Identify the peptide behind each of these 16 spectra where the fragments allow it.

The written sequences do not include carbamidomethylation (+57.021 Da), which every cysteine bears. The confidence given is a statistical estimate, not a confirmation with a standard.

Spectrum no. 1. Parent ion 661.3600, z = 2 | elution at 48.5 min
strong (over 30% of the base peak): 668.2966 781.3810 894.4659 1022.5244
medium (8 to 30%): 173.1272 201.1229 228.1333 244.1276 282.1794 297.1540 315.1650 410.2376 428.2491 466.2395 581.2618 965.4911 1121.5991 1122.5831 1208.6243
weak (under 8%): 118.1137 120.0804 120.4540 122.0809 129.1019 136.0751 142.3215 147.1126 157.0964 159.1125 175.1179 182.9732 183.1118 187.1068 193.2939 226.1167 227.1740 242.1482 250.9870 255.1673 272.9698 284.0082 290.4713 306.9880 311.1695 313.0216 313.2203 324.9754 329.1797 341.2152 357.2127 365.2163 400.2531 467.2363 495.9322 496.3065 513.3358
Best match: ISVGAILSDYQR
ID confidence: 99%
Lower-ranked matches: none found
Mods: none | Species: Homo sapiens
Fragment assignments: 129.10 -> internal VG-CO | 136.08 -> imm(Y) | 157.10 -> internal VG | 159.11 -> internal SV-CO | 173.13 -> a2 | 175.12 -> y1 | 183.11 -> b2-H2O | 187.11 -> internal SV | 201.12 -> b2 | 226.12 -> internal SVG-H2O | 227.17 -> internal IL | 228.13 -> internal VGA | 242.15 -> internal GAI | 244.13 -> internal SVG | 282.18 -> b3-H2O | 315.17 -> internal SVGA | 341.22 -> internal VGAI | 357.21 -> b4 | 400.25 -> a5 | 410.24 -> b5-H2O | 428.25 -> b5 | 466.24 -> y3 | 581.26 -> y4 | 668.30 -> y5 | 781.38 -> y6 | 894.47 -> y7 | 1022.52 -> y9 | 1121.60 -> y10 | 1208.62 -> y11

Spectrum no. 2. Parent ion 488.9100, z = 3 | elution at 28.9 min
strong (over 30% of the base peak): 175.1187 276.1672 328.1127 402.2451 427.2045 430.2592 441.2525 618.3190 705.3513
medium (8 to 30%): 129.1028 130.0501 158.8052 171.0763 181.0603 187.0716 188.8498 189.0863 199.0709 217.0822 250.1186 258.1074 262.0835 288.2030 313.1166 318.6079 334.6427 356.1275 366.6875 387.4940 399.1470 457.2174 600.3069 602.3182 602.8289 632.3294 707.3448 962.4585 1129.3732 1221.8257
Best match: (+43.01)-MSKLAGESESNLR
ID confidence: 99%
Lower-ranked matches: none found
Mods: carbamylation on the N-terminus | Species: Homo sapiens
Fragment assignments: 175.12 -> y1 | 258.11 -> internal AGE | 262.08 -> b2 | 288.20 -> y2 | 402.25 -> y3 | 600.31 -> y5-H2O | 602.32 -> y11++ | 618.32 -> y5 | 705.35 -> y6 | 962.46 -> y9

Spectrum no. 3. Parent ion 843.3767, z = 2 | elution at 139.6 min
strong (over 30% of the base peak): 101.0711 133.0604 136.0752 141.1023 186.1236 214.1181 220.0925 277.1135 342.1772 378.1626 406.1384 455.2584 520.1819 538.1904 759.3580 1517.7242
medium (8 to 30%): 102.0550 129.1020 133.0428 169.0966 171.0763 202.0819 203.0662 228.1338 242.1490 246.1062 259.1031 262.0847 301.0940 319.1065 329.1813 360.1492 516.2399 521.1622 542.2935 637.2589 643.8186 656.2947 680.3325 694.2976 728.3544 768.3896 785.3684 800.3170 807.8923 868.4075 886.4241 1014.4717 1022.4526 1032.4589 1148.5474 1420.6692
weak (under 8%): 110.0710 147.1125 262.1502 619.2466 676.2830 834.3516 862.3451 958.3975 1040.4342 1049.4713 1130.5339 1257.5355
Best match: NVQLSDAGTYVCTGSN
ID confidence: 99%
Lower-ranked matches: none found
Mods: only the fixed ones | Species: Homo sapiens
Fragment assignments: 101.07 -> imm(Q) | 133.04 -> imm(C(cam)) | 133.06 -> y1 | 136.08 -> imm(Y) | 186.12 -> a2 | 202.08 -> y2-H2O | 203.07 -> y2-NH3 | 214.12 -> b2 | 220.09 -> y2 | 228.13 -> internal VQ | 242.15 -> internal QL | 246.11 -> internal TGS | 259.10 -> y3-H2O | 262.08 -> internal CT | 277.11 -> y3 | 301.09 -> internal CTG-H2O | 319.11 -> internal CTG | 329.18 -> internal QLS | 342.18 -> b3 | 360.15 -> y4-H2O | 378.16 -> y4 | 406.14 -> internal CTGS | 455.26 -> b4 | 520.18 -> y5-H2O | 521.16 -> y5-NH3 | 538.19 -> y5 | 542.29 -> b5 | 619.25 -> y6-H2O | 637.26 -> y6 | 728.35 -> b7 | 785.37 -> b8 | 800.32 -> y7 | 868.41 -> b9-H2O | 886.42 -> b9 | 958.40 -> y9 | 1032.46 -> b10-NH3 | 1049.47 -> b10 | 1130.53 -> b11-H2O | 1148.55 -> b11

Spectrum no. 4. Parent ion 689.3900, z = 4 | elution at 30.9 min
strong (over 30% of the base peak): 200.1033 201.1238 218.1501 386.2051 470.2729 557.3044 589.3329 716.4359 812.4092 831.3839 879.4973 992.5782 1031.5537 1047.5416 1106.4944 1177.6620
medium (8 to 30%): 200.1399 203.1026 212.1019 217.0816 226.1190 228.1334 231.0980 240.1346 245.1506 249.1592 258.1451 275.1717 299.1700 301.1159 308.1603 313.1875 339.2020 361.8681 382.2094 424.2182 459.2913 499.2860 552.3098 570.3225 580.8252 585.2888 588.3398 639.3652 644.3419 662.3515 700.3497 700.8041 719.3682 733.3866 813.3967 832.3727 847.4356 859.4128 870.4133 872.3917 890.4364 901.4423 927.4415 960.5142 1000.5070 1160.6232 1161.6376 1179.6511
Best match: PGAFKTRKGMFRTVGQLYKEQLAK
ID confidence: 90%
Lower-ranked matches: none found
Mods: none | Species: Homo sapiens
Fragment assignments: 200.14 -> y2-H2O | 201.12 -> y2-NH3 | 218.15 -> y2 | 226.12 -> b3 | 240.13 -> internal KE-H2O | 258.15 -> internal KE | 299.17 -> internal GQL | 313.19 -> internal QLA | 386.21 -> internal KEQ | 459.29 -> y4 | 499.29 -> internal KEQL | 552.31 -> y9-NH3++ | 570.32 -> y5-H2O | 580.83 -> y10-NH3++ | 588.34 -> y5 | 589.33 -> y10++ | 716.44 -> y6 | 879.50 -> y7 | 992.58 -> y8 | 1160.62 -> y10-NH3 | 1177.66 -> y10

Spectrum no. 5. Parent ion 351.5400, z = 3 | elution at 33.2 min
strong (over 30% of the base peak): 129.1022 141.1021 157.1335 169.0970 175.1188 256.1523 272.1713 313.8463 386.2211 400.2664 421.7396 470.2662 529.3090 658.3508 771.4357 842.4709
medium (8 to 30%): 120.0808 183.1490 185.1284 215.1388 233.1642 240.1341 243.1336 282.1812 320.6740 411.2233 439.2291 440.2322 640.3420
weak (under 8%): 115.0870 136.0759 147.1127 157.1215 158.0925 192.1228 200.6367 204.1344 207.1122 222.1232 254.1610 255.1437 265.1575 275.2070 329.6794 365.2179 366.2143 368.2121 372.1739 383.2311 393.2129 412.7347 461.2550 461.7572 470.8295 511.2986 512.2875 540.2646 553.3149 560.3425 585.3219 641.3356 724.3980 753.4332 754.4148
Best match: LPALEEKPR
ID confidence: 99%
Lower-ranked matches: none found
Mods: none | Species: Homo sapiens
Fragment assignments: 141.10 -> internal PA-CO | 157.13 -> internal AL-CO | 158.09 -> y1-NH3 | 169.10 -> internal PA | 175.12 -> y1 | 183.15 -> a2 | 185.13 -> internal AL | 192.12 -> y3-NH3++ | 200.64 -> y3++ | 215.14 -> internal LE-CO | 243.13 -> internal LE | 254.16 -> y2-H2O | 255.14 -> y2-NH3 | 256.15 -> y4-H2O++ | 265.16 -> y4++ | 272.17 -> y2 | 282.18 -> b3 | 313.85 -> y8+++ | 320.67 -> y5-H2O++ | 329.68 -> y5++ | 372.17 -> internal LEE | 386.22 -> y6++ | 400.27 -> y3 | 411.22 -> internal PALE | 412.73 -> y7-H2O++ | 421.74 -> y7++ | 461.76 -> y8-NH3++ | 470.27 -> y8++ | 511.30 -> y4-H2O | 512.29 -> y4-NH3 | 529.31 -> y4 | 540.26 -> internal PALEE | 640.34 -> y5-H2O | 658.35 -> y5 | 754.41 -> y6-NH3 | 771.44 -> y6 | 842.47 -> y7

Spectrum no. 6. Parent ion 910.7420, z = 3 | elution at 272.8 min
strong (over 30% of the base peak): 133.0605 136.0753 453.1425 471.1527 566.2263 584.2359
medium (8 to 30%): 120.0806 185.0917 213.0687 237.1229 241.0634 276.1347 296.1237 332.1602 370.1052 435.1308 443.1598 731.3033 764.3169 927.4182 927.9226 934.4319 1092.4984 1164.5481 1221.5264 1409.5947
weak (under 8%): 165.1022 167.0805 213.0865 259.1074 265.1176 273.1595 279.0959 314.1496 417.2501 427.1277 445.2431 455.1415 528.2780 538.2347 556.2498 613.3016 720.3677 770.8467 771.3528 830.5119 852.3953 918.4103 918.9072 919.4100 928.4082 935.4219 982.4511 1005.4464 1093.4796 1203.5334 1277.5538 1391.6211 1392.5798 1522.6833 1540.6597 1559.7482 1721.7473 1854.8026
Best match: CPETLFQ(+0.98)PSFIGMESAGIHETTYN
ID confidence: 80%
Lower-ranked matches: CPETLFQPSFIGMESAGIHETTYN picked at isotope +1 (5%)
Fragment assignments (top candidate): 120.08 -> imm(F) | 133.06 -> y1 | 136.08 -> imm(Y) | 279.10 -> y2-NH3 | 296.12 -> y2 | 314.15 -> internal PSF-H2O | 332.16 -> internal PSF | 445.24 -> internal PSFI | 538.23 -> y10-NH3++ | 764.32 -> y6 | 918.41 -> y17-H2O++ | 918.91 -> y17-NH3++ | 919.41 -> y17-NH3++ iso1 | 927.42 -> y17++ | 927.92 -> y17++ iso1 | 934.43 -> y8 | 1005.45 -> y9 | 1092.50 -> y10 | 1203.53 -> y11-H2O | 1221.53 -> y11 | 1392.58 -> y13-NH3 | 1409.59 -> y13 | 1522.68 -> y14

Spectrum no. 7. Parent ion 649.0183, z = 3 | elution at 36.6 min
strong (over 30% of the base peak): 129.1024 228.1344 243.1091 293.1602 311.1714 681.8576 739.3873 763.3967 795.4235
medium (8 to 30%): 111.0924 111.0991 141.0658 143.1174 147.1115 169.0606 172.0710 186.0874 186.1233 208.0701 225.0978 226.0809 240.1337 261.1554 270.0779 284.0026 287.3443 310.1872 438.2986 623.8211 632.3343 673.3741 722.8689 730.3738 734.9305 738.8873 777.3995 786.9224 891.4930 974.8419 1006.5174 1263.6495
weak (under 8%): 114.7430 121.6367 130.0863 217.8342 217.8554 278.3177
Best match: ANGILNVSAVDKSTGKENK
ID confidence: 99%
Lower-ranked matches: none found
Mods: none | Species: Homo sapiens
Fragment assignments: 129.10 -> y1-H2O | 130.09 -> y1-NH3 | 147.11 -> y1 | 169.06 -> b2-NH3 | 172.07 -> internal NG | 186.09 -> b2 | 186.12 -> internal GK | 225.10 -> b3-H2O | 226.08 -> b3-NH3 | 228.13 -> internal LN | 243.11 -> b3 | 261.16 -> y2 | 623.82 -> y12-NH3++ | 632.33 -> y12++ | 681.86 -> y13++ | 730.37 -> y14-NH3++ | 738.89 -> y14++ | 763.40 -> y7 | 786.92 -> y15-NH3++ | 795.42 -> y15++ | 891.49 -> y8 | 1006.52 -> y9 | 1263.65 -> y12

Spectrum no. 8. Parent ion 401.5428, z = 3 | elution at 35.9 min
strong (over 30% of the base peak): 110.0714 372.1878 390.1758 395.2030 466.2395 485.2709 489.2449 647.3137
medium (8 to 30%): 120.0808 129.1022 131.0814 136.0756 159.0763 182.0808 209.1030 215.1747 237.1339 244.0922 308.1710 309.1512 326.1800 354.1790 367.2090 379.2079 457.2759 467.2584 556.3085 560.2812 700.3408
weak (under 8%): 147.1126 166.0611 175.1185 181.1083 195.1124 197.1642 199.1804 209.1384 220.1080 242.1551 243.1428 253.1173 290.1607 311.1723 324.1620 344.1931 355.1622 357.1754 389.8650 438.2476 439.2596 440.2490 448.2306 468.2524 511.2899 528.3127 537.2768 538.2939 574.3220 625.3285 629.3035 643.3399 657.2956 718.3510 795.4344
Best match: KGGELASAVHAY
ID confidence: 99%
Lower-ranked matches: none found
Mods: none | Species: Homo sapiens
Fragment assignments: 110.07 -> imm(H) | 131.08 -> internal AS-CO | 136.08 -> imm(Y) | 159.08 -> internal AS | 181.11 -> internal HA-CO | 182.08 -> y1 | 209.10 -> internal HA | 209.14 -> internal VH-CO | 237.13 -> internal VH | 243.14 -> b3 | 244.09 -> internal GGE | 253.12 -> y2 | 308.17 -> internal AVH | 324.16 -> y6++ | 344.19 -> a4 | 354.18 -> b4-H2O | 355.16 -> b4-NH3 | 357.18 -> internal GGEL | 372.19 -> b4 | 379.21 -> internal AVHA | 390.18 -> y3 | 395.20 -> internal SAVH | 457.28 -> a5 | 467.26 -> b5-H2O | 485.27 -> b5 | 489.24 -> y4 | 528.31 -> a6 | 538.29 -> b6-H2O | 556.31 -> b6 | 560.28 -> y5 | 625.33 -> b7-H2O | 629.30 -> y6-H2O | 643.34 -> b7 | 647.31 -> y6 | 700.34 -> y7-H2O | 718.35 -> y7 | 795.43 -> b9-H2O

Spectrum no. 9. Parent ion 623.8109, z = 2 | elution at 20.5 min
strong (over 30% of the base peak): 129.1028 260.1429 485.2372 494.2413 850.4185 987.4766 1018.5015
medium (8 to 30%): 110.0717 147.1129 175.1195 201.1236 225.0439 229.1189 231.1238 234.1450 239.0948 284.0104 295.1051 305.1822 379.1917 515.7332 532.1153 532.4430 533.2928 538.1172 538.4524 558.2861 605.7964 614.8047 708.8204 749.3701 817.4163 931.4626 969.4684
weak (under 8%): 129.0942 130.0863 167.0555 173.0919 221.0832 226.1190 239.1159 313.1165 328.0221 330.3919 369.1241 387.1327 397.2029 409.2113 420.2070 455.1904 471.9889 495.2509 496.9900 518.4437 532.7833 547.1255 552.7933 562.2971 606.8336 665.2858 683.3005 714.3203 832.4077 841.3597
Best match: MKHTTDLDASK
ID confidence: 99%
Lower-ranked matches: none found
Mods: none
Fragment assignments: 110.07 -> imm(H) | 129.10 -> y1-H2O | 130.09 -> y1-NH3 | 147.11 -> y1 | 201.12 -> internal DL-CO | 229.12 -> internal DL | 234.15 -> y2 | 239.12 -> internal HT | 260.14 -> b2 | 305.18 -> y3 | 379.19 -> b3-H2O | 397.20 -> b3 | 420.21 -> y4 | 455.19 -> internal HTTD | 485.24 -> y9-H2O++ | 494.24 -> y9++ | 533.29 -> y5 | 558.29 -> y10++ | 614.80 -> p-H2O++ | 714.32 -> b6 | 749.37 -> y7 | 832.41 -> y8-H2O | 850.42 -> y8 | 969.47 -> y9-H2O | 987.48 -> y9

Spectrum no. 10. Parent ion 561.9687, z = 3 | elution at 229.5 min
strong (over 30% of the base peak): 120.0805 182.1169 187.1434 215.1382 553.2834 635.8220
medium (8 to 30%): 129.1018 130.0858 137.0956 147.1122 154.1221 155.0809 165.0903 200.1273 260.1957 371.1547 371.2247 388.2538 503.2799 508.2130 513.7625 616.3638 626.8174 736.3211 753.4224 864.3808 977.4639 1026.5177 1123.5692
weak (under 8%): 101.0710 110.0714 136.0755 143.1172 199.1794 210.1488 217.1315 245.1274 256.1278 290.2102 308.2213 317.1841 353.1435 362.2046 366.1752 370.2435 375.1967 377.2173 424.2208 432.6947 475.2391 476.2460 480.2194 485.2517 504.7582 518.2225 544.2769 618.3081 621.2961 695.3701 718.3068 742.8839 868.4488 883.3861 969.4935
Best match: (+43.01)-RTLFPGTDHIDQLK
ID confidence: 90%
Lower-ranked matches: none found
Mods: carbamylation on the N-terminus | Species: Homo sapiens
Fragment assignments: 101.07 -> imm(Q) | 110.07 -> imm(H) | 120.08 -> imm(F) | 129.10 -> y1-H2O | 130.09 -> y1-NH3 | 147.11 -> y1 | 256.13 -> internal PGT | 260.20 -> y2 | 362.20 -> internal TLF | 366.18 -> internal DHI | 370.24 -> y3-H2O | 371.15 -> internal PGTD | 371.22 -> y3-NH3 | 377.22 -> y6++ | 388.25 -> y3 | 424.22 -> y11+++ | 476.25 -> y8-H2O++ | 485.25 -> y8++ | 503.28 -> y4 | 504.76 -> y9-H2O++ | 508.21 -> internal PGTDH | 513.76 -> y9++ | 553.28 -> y10-H2O++ | 616.36 -> y5 | 621.30 -> internal PGTDHI | 626.82 -> y11-H2O++ | 635.82 -> y11++ | 742.88 -> y13++ | 753.42 -> y6 | 868.45 -> y7 | 969.49 -> y8 | 1026.52 -> y9 | 1123.57 -> y10

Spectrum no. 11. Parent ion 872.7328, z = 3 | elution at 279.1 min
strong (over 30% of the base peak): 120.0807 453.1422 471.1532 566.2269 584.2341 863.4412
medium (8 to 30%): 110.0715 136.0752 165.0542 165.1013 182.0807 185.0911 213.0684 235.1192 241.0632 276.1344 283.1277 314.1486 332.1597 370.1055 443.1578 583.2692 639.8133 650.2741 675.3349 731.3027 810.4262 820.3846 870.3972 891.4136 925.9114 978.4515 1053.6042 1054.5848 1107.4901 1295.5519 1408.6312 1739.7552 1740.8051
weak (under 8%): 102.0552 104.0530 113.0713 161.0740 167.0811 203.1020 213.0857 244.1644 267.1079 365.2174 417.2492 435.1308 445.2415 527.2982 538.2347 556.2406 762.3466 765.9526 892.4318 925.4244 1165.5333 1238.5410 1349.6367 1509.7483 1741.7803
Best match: CPETLFQPSFIGMESAGIHETTY picked at isotope +1
ID confidence: 90%
Lower-ranked matches: none found
Mods: only the fixed ones
Fragment assignments: 102.06 -> imm(E) | 104.05 -> imm(M) | 110.07 -> imm(H) | 120.08 -> imm(F) | 136.08 -> imm(Y) | 182.08 -> y1 | 283.13 -> y2 | 314.15 -> internal PSF-H2O | 332.16 -> internal PSF | 445.24 -> internal PSFI | 650.27 -> y5 | 820.38 -> y7 | 870.40 -> y16++ | 891.41 -> y8 | 925.42 -> y17-H2O++ | 925.91 -> y17-NH3++ | 978.45 -> y9 | 1107.49 -> y10 | 1238.54 -> y11 | 1295.55 -> y12 | 1408.63 -> y13

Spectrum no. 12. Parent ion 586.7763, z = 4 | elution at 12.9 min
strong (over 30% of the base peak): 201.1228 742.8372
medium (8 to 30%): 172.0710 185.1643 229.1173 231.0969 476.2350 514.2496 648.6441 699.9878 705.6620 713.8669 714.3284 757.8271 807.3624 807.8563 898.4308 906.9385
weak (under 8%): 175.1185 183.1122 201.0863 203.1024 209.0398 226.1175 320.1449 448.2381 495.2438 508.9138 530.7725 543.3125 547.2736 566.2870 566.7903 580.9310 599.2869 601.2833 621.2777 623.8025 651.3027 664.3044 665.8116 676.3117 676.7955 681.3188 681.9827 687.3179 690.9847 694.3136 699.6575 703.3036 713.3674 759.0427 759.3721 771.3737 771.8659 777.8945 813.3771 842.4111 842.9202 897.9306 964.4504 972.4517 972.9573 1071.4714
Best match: DLGNMEENKKLEENNHKTEA picked at isotope +1
ID confidence: 85%
Lower-ranked matches: DLGN(+0.98)MEENKKLEENNHKTEA (5%)
Mods: none | Species: Homo sapiens
Fragment assignments (top candidate): 201.09 -> y2-H2O | 201.12 -> a2 | 229.12 -> b2 | 320.14 -> y3 | 448.24 -> y4 | 648.64 -> y16+++ | 681.32 -> y6-H2O | 705.66 -> y18+++ | 777.89 -> y13++ | 813.38 -> y7 | 842.41 -> y14++ | 842.92 -> y14++ iso1 | 897.93 -> y15-H2O++ | 898.43 -> y15-NH3++ | 906.94 -> y15++ | 972.45 -> y16++ | 972.96 -> y16++ iso1 | 1071.47 -> y9

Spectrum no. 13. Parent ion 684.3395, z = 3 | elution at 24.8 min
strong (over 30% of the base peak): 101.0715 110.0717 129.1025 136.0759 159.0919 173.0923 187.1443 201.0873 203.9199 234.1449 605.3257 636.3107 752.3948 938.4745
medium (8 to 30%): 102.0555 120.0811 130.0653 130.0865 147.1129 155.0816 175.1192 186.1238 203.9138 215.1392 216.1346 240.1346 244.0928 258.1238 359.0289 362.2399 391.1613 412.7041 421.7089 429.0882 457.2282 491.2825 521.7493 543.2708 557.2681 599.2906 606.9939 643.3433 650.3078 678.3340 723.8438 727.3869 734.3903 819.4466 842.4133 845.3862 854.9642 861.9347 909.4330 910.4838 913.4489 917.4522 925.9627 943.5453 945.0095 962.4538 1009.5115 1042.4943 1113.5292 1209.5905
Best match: AEQNRKDAEAWFNEKSK
ID confidence: 99%
Lower-ranked matches: none found
Mods: none | Species: Homo sapiens
Fragment assignments: 101.07 -> imm(Q) | 102.06 -> imm(E) | 120.08 -> imm(F) | 129.10 -> y1-H2O | 130.09 -> y1-NH3 | 147.11 -> y1 | 159.09 -> imm(W) | 173.09 -> a2 | 201.09 -> b2 | 216.13 -> y2-H2O | 234.14 -> y2 | 244.09 -> internal NE | 258.12 -> internal AW | 362.24 -> y3 | 391.16 -> internal FNE | 412.70 -> b7-H2O++ | 421.71 -> b7++ | 457.23 -> b8++ | 491.28 -> y4 | 521.75 -> b9++ | 557.27 -> b10++ | 599.29 -> b5 | 605.33 -> y5 | 650.31 -> b11++ | 678.33 -> p-H2O+++ | 723.84 -> b12++ | 727.39 -> b6 | 734.39 -> y6-H2O | 752.39 -> y6 | 842.41 -> b7 | 845.39 -> b14++ | 861.93 -> y14++ | 909.43 -> b15++ | 913.45 -> b8 | 917.45 -> y15-NH3++ | 925.96 -> y15++ | 938.47 -> y7 | 1009.51 -> y8 | 1042.49 -> b9 | 1113.53 -> b10 | 1209.59 -> y10

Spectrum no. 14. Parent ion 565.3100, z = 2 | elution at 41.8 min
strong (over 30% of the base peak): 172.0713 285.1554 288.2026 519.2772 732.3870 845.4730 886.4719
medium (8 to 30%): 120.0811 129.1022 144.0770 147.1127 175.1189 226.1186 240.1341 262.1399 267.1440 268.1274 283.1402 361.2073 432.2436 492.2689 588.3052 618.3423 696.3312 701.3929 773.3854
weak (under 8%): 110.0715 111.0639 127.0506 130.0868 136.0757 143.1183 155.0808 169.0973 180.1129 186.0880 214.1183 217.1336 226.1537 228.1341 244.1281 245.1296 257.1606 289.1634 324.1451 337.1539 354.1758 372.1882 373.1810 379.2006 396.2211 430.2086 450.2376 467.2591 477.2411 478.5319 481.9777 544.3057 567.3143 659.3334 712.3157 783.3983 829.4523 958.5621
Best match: NGILNVSAVDK
ID confidence: 90%
Lower-ranked matches: none found
Mods: none | Species: Homo sapiens
Fragment assignments: 129.10 -> y1-H2O | 130.09 -> y1-NH3 | 144.08 -> a2 | 147.11 -> y1 | 172.07 -> b2 | 214.12 -> internal NV | 228.13 -> internal LN | 244.13 -> y2-H2O | 257.16 -> a3 | 262.14 -> y2 | 267.14 -> b3-H2O | 268.13 -> b3-NH3 | 285.16 -> b3 | 361.21 -> y3 | 372.19 -> internal NVSA | 432.24 -> y4 | 519.28 -> y5 | 618.34 -> y6 | 732.39 -> y7 | 845.47 -> y8 | 958.56 -> y9

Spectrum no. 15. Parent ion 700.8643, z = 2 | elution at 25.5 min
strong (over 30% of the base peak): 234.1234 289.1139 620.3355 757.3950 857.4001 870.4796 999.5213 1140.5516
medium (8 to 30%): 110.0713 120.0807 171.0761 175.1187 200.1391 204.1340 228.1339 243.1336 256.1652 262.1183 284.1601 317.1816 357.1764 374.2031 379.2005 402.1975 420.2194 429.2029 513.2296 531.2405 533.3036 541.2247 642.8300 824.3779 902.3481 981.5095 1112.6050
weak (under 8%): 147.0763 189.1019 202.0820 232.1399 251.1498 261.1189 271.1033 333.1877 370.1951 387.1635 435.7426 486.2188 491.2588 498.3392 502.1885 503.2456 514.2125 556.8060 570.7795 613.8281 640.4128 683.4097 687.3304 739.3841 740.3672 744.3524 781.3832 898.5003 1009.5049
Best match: SSNLELHSLSTGR
ID confidence: 99%
Lower-ranked matches: none found
Mods: none | Species: Homo sapiens
Fragment assignments: 110.07 -> imm(H) | 147.08 -> a2 | 175.12 -> y1 | 200.14 -> internal NL-CO | 202.08 -> internal SN | 228.13 -> internal NL | 232.14 -> y2 | 243.13 -> internal LE | 251.15 -> internal LH | 261.12 -> a3 | 271.10 -> b3-H2O | 289.11 -> b3 | 333.19 -> y3 | 357.18 -> internal NLE | 370.20 -> y7-H2O++ | 374.20 -> a4 | 379.20 -> y7++ | 402.20 -> b4 | 420.22 -> y4 | 435.74 -> y8++ | 503.25 -> a5 | 513.23 -> b5-H2O | 514.21 -> b5-NH3 | 531.24 -> b5 | 533.30 -> y5 | 556.81 -> y10++ | 613.83 -> y11++ | 620.34 -> y6 | 739.38 -> y7-H2O | 740.37 -> y7-NH3 | 757.40 -> y7 | 781.38 -> b7 | 870.48 -> y8 | 999.52 -> y9 | 1112.61 -> y10

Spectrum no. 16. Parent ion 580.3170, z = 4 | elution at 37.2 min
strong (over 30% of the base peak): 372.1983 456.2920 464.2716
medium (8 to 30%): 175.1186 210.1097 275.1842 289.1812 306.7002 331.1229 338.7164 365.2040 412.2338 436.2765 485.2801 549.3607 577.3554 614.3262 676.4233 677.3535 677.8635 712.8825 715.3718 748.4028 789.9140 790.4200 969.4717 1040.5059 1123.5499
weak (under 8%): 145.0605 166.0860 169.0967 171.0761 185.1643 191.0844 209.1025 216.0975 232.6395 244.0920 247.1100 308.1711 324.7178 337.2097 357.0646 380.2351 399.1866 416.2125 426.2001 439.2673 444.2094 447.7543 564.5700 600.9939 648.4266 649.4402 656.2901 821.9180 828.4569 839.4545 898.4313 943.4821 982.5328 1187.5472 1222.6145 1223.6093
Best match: RAHVIVM(+15.99)AATNRPNSIDPALR
ID confidence: 99%
Lower-ranked matches: none found
Mods: oxidation on M7 | Species: Homo sapiens
Fragment assignments: 169.10 -> internal PA | 175.12 -> y1 | 209.10 -> internal AH | 216.10 -> internal TN | 232.64 -> b4++ | 247.11 -> internal VM(+15.99) | 289.18 -> b5++ | 308.17 -> internal AHV | 337.21 -> a3 | 338.72 -> b6++ | 365.20 -> b3 | 372.20 -> internal TNR | 412.23 -> b7++ | 436.28 -> a4 | 439.27 -> y4-NH3 | 447.75 -> b8++ | 456.29 -> y4 | 464.27 -> b4 | 549.36 -> a5 | 577.36 -> b5 | 648.43 -> a6 | 676.42 -> b6 | 712.88 -> y13++ | 748.40 -> y14++ | 789.91 -> y15-CH4SO++ | 790.42 -> y15-CH4SO++ iso1 | 821.92 -> y15++ | 982.53 -> y9

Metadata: The sample under study is from Homo sapiens. Which fragmentation method? HCD.